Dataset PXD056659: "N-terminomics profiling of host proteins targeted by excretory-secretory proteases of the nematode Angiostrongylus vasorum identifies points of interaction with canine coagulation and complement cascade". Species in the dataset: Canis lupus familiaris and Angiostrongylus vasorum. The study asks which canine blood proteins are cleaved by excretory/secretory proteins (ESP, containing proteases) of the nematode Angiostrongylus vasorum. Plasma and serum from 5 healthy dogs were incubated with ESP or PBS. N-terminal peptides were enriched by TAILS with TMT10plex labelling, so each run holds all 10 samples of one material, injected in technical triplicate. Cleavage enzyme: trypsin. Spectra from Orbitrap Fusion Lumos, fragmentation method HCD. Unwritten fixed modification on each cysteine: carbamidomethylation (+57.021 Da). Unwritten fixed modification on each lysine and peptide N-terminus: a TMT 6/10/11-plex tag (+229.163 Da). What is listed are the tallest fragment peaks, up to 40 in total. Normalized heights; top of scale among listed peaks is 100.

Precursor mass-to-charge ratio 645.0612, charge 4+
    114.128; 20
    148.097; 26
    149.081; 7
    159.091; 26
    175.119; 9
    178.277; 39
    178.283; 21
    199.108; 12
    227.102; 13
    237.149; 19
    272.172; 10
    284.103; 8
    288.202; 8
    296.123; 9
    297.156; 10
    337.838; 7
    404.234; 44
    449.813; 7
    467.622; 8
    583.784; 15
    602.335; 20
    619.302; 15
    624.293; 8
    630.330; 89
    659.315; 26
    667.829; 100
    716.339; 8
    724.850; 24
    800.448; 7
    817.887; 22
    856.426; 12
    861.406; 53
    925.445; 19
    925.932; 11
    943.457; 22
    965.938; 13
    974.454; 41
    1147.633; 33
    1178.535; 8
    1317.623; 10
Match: SSPEPESWNPAQHCQQGRPR [confident, 99%]
Mods: only the fixed ones
Molecular formula: C105[13C]4H166N35[15N]O35S
Calculated monoisotopic mass: 2576.2142 Da
Precursor neutral mass: 2576.216 Da
Peptide ends: one end was not made by the enzyme
Order taken from the database: S1-S2, P3-E4, Q12-R18
Ion assignments:
    114.128; 20 none
    148.097; 26 none
    149.081; 7 none
    159.091; 26 immonium W
    175.119; 9 y1+
    178.277; 39 none
    178.283; 21 none
    199.108; 12 PE-CO internal
    227.102; 13 PE internal
    237.149; 19 none
    272.172; 10 y2+
    284.103; 8 none
    288.202; 8 none
    296.123; 9 none
    297.156; 10 PAQ internal
    337.838; 7 none
    404.234; 44 b2+
    449.813; 7 none
    467.622; 8 none
    583.784; 15 y9++
    602.335; 20 a4+
    619.302; 15 y10++
    624.293; 8 none
    630.330; 89 b4+
    659.315; 26 y11-NH3++
    667.829; 100 y11++
    716.339; 8 y12-NH3++
    724.850; 24 y12++
    800.448; 7 none
    817.887; 22 y13++
    856.426; 12 b6+
    861.406; 53 y14++
    925.445; 19 b7-H2O+
    925.932; 11 y15++
    943.457; 22 b7+
    965.938; 13 y16-NH3++
    974.454; 41 y16++
    1147.633; 33 none
    1178.535; 8 none
    1317.623; 10 y11-NH3+